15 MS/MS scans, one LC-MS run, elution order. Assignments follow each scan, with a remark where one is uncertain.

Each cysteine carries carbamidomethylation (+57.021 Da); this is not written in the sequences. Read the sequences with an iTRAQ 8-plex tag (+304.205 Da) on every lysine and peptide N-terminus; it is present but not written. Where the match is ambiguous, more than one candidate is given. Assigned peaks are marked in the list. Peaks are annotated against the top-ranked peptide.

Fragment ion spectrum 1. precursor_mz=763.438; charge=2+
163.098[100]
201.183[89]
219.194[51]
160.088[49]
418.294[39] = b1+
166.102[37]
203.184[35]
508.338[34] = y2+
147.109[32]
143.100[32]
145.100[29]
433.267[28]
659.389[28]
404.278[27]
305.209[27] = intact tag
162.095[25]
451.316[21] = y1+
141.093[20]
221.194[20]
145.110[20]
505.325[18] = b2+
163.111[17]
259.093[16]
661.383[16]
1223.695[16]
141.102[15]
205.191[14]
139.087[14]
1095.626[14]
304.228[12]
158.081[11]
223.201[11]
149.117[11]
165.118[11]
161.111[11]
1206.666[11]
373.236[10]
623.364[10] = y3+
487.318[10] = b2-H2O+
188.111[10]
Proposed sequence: LSPETAN(+0.98)GK, probability 0.75; alternatively none of these, probability 0.25

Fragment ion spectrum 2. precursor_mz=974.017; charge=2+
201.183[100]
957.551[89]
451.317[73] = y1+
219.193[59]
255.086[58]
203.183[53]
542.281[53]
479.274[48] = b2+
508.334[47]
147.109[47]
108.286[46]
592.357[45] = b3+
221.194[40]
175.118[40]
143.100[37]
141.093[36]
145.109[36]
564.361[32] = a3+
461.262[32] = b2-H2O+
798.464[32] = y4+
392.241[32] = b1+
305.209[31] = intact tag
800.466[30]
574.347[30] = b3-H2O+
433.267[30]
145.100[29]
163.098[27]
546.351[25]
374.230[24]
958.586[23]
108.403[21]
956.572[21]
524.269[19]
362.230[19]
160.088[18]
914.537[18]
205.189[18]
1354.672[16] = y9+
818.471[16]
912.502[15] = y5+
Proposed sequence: SSLPETDNPSYK selected as M+1, probability 0.99
Organism: Microcystis aeruginosa; Order taken from the database: P4-D7, P9-Y11

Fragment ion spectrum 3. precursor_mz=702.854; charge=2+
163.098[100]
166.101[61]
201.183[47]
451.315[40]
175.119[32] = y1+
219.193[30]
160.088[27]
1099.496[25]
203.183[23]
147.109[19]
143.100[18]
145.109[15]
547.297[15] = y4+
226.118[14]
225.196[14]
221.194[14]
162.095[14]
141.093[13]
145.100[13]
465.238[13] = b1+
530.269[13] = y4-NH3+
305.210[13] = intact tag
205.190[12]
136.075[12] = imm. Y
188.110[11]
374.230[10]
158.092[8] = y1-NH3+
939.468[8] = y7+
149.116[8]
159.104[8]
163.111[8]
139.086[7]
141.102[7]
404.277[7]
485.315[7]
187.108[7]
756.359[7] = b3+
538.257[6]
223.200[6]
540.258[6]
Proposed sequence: CYQTPQFR selected as M+1, probability 0.60; alternatively none of these, probability 0.40

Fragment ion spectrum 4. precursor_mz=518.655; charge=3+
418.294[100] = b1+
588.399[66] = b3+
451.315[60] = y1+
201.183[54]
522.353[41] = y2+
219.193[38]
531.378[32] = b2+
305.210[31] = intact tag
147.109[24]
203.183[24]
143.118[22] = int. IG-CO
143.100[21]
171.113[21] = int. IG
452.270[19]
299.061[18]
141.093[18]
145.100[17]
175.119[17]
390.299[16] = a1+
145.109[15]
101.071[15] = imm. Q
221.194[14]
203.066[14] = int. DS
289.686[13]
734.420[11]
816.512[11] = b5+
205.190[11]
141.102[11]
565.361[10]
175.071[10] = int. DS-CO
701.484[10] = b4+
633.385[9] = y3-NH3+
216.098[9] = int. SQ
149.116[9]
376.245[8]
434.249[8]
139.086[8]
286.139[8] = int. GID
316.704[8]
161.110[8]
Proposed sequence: LIGIDSQAK selected as M+1, probability 0.99
Organism: Microcystis aeruginosa; Order taken from the database: S6-Q7

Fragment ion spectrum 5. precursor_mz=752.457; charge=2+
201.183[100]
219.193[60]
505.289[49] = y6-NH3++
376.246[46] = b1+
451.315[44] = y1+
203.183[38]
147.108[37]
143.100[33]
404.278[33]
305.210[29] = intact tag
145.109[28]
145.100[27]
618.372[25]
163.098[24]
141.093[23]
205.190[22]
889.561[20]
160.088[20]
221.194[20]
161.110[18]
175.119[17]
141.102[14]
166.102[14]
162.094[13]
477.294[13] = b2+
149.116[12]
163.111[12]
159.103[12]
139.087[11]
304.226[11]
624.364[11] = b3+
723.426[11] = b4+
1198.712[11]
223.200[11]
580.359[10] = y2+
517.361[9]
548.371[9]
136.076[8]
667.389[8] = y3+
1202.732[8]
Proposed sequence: ATFVISEK selected as M+1, probability 0.99
Organism: Microcystis aeruginosa; Order taken from the database: none

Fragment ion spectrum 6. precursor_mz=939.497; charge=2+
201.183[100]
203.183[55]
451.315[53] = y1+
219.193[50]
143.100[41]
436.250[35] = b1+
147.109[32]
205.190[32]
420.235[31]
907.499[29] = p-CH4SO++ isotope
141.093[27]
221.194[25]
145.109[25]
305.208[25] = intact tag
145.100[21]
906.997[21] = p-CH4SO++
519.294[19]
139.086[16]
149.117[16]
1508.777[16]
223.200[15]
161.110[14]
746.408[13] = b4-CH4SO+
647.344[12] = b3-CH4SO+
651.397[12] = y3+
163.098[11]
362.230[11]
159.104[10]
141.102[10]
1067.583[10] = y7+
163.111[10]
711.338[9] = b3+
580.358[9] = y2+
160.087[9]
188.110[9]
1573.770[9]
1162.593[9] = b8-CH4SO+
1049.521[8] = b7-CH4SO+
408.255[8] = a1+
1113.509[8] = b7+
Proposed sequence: MM(+15.99)QVSSELAEK selected as M+1, probability 0.98
Organism: Microcystis aeruginosa; Order taken from the database: M2-Q3, S5-E7

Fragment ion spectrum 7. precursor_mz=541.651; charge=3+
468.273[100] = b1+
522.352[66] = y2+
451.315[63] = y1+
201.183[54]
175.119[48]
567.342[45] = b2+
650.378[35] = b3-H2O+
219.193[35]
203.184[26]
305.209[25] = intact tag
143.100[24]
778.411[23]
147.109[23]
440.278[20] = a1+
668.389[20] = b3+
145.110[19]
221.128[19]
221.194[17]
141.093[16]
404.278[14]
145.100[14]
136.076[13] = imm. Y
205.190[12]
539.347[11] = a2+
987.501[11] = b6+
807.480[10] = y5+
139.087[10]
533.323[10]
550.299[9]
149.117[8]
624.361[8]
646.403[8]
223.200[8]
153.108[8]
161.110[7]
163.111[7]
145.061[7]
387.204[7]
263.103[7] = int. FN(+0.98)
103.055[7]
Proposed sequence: YVTFN(+0.98)GLAK selected as M+1, probability 0.90
Organism: Microcystis aeruginosa; Order taken from the database: N5-G6

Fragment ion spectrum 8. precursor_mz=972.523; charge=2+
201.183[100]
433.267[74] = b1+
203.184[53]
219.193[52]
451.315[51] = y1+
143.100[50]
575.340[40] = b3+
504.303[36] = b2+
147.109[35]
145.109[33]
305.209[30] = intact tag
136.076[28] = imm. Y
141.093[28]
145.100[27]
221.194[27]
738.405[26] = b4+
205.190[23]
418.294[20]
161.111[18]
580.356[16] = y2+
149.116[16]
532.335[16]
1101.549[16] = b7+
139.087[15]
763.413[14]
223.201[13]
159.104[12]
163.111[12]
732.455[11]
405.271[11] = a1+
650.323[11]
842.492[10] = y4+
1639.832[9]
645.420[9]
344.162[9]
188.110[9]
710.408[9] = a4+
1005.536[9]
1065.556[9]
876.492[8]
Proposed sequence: QAAYFTDYVEK selected as M+1, probability 0.99
Organism: Microcystis aeruginosa; Order taken from the database: F5-D7, Y8-V9

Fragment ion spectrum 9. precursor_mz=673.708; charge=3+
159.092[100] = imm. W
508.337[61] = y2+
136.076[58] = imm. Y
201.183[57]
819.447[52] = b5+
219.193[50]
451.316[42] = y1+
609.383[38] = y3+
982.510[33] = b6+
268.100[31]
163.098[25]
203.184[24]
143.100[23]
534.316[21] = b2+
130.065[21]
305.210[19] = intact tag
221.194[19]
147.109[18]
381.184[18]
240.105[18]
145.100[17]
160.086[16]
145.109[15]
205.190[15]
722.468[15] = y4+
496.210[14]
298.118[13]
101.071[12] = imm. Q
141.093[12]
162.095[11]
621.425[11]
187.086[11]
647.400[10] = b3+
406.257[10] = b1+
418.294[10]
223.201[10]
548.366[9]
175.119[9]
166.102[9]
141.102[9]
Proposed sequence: TQLGDYWQITGK selected as M+1, probability 0.98
Organism: Microcystis aeruginosa; Order taken from the database: G4-D5, W7-Q8

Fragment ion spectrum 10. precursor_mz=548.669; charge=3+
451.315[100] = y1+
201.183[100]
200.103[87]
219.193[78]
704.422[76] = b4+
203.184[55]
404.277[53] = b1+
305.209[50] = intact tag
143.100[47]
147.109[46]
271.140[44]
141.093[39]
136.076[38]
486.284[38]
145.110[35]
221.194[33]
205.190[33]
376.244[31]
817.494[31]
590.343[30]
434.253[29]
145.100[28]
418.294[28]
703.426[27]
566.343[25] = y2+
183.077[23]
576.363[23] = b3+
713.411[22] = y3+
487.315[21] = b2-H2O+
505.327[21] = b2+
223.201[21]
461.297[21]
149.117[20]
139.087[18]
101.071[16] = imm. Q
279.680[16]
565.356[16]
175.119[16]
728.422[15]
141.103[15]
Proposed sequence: VTAQLLFDK selected as M+1, probability 0.99
Organism: Microcystis aeruginosa; Order taken from the database: none

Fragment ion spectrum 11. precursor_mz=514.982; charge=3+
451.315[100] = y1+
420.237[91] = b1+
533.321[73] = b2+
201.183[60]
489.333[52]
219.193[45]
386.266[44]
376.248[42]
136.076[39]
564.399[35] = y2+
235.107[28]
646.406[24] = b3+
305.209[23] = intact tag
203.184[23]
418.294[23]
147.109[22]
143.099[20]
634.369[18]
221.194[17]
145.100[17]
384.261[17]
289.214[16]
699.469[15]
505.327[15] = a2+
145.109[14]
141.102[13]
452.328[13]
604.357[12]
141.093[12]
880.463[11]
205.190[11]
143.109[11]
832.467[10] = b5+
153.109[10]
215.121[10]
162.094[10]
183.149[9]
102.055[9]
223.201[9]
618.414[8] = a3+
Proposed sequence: DLIAN(+0.98)FLK, probability 0.98
Organism: Microcystis aeruginosa; Order taken from the database: A4-N5

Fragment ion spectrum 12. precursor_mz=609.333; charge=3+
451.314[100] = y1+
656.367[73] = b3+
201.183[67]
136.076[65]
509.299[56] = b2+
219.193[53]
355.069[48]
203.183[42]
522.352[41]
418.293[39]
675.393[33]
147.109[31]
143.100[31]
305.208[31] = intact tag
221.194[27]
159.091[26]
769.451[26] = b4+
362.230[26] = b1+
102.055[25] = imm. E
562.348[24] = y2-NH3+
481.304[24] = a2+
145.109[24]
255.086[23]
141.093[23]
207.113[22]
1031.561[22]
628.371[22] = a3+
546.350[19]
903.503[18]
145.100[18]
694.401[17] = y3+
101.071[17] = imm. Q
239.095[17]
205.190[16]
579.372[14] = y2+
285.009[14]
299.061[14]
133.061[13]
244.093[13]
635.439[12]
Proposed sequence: GFFLESFN(+0.98)QK, probability 0.98
Organism: Microcystis aeruginosa; Order taken from the database: E5-F7

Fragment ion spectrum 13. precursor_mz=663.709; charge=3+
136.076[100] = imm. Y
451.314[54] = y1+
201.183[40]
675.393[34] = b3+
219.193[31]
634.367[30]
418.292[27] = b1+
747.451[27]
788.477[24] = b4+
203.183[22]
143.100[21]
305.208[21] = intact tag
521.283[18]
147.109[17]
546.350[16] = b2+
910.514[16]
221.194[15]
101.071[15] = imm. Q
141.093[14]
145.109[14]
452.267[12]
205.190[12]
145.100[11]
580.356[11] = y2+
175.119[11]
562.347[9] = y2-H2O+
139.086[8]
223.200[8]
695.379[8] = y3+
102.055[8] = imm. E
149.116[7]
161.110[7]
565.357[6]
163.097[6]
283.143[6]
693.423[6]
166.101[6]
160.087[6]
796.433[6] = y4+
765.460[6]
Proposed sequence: LQELYQLTDEK selected as M+1, probability 0.98
Organism: Microcystis aeruginosa; Order taken from the database: Y5-L7

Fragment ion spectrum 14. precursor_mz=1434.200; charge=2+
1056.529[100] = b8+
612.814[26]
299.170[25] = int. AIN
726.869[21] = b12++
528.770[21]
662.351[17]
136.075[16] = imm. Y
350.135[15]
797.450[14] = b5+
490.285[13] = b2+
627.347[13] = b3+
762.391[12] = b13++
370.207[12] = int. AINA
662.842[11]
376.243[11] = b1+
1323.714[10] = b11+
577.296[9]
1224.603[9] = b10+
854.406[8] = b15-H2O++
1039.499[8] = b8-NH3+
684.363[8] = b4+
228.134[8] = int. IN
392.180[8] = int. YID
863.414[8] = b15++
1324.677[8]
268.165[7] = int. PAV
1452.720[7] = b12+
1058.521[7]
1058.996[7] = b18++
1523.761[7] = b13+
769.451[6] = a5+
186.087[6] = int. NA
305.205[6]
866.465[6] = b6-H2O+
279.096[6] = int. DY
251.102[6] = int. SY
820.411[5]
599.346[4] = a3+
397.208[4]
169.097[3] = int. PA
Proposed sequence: ANHGLSGDPAVEAN(+0.98)SYIDYAINALS, probability 0.90
Organism: Microcystis aeruginosa; Order taken from the database: S6-D8, P9-A10, N14-S15, Y16-D18, Y19-S25

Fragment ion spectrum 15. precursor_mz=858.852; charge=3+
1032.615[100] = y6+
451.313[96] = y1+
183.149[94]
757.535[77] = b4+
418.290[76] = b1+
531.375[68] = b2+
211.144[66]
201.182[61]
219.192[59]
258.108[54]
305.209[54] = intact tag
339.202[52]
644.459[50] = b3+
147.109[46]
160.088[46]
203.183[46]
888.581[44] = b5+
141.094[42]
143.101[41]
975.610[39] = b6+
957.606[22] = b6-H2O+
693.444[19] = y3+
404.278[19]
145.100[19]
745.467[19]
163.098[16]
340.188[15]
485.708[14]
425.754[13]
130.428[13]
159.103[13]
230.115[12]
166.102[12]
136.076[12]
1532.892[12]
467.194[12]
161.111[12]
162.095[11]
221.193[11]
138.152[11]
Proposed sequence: IIILMSPLQEVPIELEK selected as M+1, probability 0.98
Organism: Microcystis aeruginosa; Order taken from the database: P7-V11, P12-E14, L15-E16

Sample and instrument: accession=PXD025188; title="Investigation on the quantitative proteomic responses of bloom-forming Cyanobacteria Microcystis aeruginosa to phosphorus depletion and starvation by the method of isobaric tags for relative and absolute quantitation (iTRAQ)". The sample was sourced from Microcystis aeruginosa. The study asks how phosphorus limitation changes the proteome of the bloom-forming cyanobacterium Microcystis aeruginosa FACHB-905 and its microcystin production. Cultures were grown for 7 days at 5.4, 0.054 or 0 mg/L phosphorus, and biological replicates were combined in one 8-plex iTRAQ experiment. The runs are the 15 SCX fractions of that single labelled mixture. The digesting enzyme was trypsin. Measured on Q Exactive HF (HCD).